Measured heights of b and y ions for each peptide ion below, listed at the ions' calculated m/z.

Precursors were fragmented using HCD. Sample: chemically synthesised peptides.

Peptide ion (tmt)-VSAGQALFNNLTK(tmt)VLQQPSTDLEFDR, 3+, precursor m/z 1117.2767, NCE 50
175.1190		92 = y1
290.1459		8 = y2
329.2386		72 = b1
416.2707		60 = b2
437.2143		25 = y3
487.3078		39 = b3
544.3292		48 = b4
566.2569		6 = y4
672.3878		100 = b5
679.3409		47 = y5
743.4249		72 = b6
794.3679		5 = y6
856.5090		27 = b7
895.4156		2 = y7
902.0301		1 = b13^2+
982.4476		1 = y8
1003.5774		6 = b8
1079.5004		9 = y9
1117.6204		5 = b9
1231.6632		4 = b10

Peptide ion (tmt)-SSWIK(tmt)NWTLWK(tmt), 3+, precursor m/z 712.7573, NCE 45
317.2022		47 = b1
376.2757		89 = y1
404.2343		79 = b2
530.8314		19 = b5^2+
562.3550		91 = y2
587.8528		32 = b6^2+
590.3136		100 = b3
675.4391		41 = y3
680.8925		16 = b7^2+
703.3976		51 = b4
717.4371		11 = y7^2+
731.4164		13 = b8^2+
776.4868		39 = y4
962.5661		17 = y5
1076.6090		14 = y6
1174.6985		15 = b6

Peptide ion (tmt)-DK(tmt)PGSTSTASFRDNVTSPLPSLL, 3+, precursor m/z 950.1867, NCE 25
245.1860		6 = y2
332.2180		1 = y3
345.1971		2 = b1
429.2708		59 = y4
522.8081		1 = b6^2+
542.3548		1 = y5
566.3242		1 = b7^2+
616.8480		2 = b8^2+
639.4076		7 = y6
652.3665		3 = b9^2+
695.8826		2 = b10^2+
726.4396		3 = y7
827.4873		1 = y8
847.4673		2 = b12^2+
859.4596		3 = y16^2+
904.9808		9 = b13^2+
962.0023		1 = b14^2+
1011.5364		5 = b15^2+
1062.0603		9 = b16^2+
1105.5763		19 = b17^2+
1154.1027		1 = b18^2+
1210.6448		100 = b19^2+
1252.6815		2 = y22^2+
1302.6871		6 = b21^2+

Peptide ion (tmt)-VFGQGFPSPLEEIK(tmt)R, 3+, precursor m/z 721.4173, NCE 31
175.1190		18 = y1
323.2341		16 = y3^2+
329.2386		46 = b1
387.7554		26 = y4^2+
452.2767		1 = y5^2+
476.3070		16 = b2
532.3768		2 = y2
533.3285		9 = b3
557.3451		30 = y7^2+
600.8611		2 = y8^2+
645.4609		3 = y3
649.3875		70 = y9^2+
661.3871		16 = b4
718.4086		45 = b5
722.9217		10 = y10^2+
751.4324		26 = y11^2+
774.5035		4 = y4
815.4617		7 = y12^2+
843.9725		35 = y13^2+
865.4769		59 = b6
903.5461		6 = y5
917.5067		100 = y14^2+
994.5665		29 = b14^2+
1016.6302		3 = y6
1049.5618		21 = b8
1113.6830		22 = y7
1200.7150		8 = y8
1297.7677		38 = y9
1388.7412		7 = b11
1501.8575		4 = y11
1517.7838		5 = b12